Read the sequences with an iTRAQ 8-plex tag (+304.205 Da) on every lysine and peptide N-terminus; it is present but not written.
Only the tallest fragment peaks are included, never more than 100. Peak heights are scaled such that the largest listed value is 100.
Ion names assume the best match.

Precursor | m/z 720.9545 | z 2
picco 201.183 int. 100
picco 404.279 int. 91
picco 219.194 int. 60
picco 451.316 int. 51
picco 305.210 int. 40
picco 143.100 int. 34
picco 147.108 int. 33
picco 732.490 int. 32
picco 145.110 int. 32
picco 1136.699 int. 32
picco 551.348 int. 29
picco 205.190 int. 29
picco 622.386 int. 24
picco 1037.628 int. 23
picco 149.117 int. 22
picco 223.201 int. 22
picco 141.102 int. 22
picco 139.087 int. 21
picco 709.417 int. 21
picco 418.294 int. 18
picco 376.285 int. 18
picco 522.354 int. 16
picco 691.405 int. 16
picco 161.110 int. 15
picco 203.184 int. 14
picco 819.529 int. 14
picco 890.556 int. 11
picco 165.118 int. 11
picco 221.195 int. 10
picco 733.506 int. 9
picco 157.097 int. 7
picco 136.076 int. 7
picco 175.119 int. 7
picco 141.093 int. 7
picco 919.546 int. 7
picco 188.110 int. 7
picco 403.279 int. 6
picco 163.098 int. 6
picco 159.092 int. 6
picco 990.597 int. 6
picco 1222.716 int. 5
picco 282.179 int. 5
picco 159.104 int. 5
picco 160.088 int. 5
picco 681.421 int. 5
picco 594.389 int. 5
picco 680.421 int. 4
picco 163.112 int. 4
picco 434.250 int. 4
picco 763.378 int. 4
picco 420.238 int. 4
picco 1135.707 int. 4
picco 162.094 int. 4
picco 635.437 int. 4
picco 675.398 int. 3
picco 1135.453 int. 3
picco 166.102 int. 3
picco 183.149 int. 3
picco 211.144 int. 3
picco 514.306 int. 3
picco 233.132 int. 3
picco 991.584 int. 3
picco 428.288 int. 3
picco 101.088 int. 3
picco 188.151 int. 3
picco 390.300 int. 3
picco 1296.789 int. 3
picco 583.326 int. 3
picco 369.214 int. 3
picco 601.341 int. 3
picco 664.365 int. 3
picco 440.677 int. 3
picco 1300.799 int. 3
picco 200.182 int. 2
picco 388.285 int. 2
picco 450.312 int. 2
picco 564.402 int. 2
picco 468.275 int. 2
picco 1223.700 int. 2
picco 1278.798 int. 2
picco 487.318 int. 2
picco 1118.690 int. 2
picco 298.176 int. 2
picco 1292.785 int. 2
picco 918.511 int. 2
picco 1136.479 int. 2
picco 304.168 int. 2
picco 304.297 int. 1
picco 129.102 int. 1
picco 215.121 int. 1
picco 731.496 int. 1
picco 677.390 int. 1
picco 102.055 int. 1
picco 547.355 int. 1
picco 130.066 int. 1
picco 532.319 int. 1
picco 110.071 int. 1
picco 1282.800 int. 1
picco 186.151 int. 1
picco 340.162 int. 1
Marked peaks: 451.316 [y1 +K], 522.354 [y2 +A], 635.437 [y3 +L], 732.490 [y4 +P], 819.529 [y5 +S], 890.556 [y6 +A], 1037.628 [y7 +F], 404.279 [b1 +V], 551.348 [b2 +F], 622.386 [b3 +A], 709.417 [b4 +S], 919.546 [b6 +PL], 990.597 [b7 +A], 691.405 [b4-H2O], 376.285 [a1], 594.389 [a3], 681.421 [a4], 282.179 [int. PLA], 298.176 [int. SPL], 369.214 [int. ASPL], 305.210 [whole tag]
Peptide: VFASPLAK
Probability: 99%
Mods: only the fixed ones | Elemental formula: C54[13C]14H113N15[15N]2O16 | Stretches of unproven order: none

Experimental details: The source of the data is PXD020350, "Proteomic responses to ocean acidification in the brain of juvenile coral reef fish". Species of origin: Acanthochromis polyacanthus. Sample details: material: whole brain; time: juvenile, 5 weeks old; extract: protein, tryptic peptides, SCX fractionated; mixed channels: control and elevated CO2 (short-term, long-term, inter-generational) for sensitive and tolerant parental phenotypes. Protease for the digest: trypsin. Instrument for these spectra: Q Exactive HF.